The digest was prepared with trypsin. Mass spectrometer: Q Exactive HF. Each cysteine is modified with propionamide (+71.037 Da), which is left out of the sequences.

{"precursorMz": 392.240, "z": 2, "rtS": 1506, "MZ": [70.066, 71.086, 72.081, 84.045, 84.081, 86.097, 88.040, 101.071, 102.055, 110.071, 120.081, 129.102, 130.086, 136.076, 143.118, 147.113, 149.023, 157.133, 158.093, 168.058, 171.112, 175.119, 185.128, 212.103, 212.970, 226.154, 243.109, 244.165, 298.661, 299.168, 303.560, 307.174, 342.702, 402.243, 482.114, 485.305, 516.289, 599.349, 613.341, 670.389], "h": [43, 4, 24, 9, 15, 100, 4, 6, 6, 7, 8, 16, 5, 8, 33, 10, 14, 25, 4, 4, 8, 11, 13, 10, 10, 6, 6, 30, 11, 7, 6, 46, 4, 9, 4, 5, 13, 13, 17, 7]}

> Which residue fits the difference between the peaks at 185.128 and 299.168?
The gap equals 114.040 and corresponds to asparagine (N), which has a residue mass of 114.043.

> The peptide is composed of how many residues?
It contains 8 residues.

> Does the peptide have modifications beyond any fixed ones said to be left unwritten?
No, none.

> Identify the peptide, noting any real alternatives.
- LANAGLPK | 99%

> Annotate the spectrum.
70.066 -> immonium P, 84.081 -> immonium K-17, 86.097 -> immonium L/I, 129.102 -> y(1)-18, 130.086 -> y(1)-17, 143.118 -> internal GL-28, 147.113 -> y(1), 157.133 -> a(2), 171.112 -> internal GL, 185.128 -> b(2), 226.154 -> y(2)-18, 243.109 -> internal NAG, 244.165 -> y(2), 299.168 -> b(3), 485.305 -> y(5), 599.349 -> y(6), 670.389 -> y(7)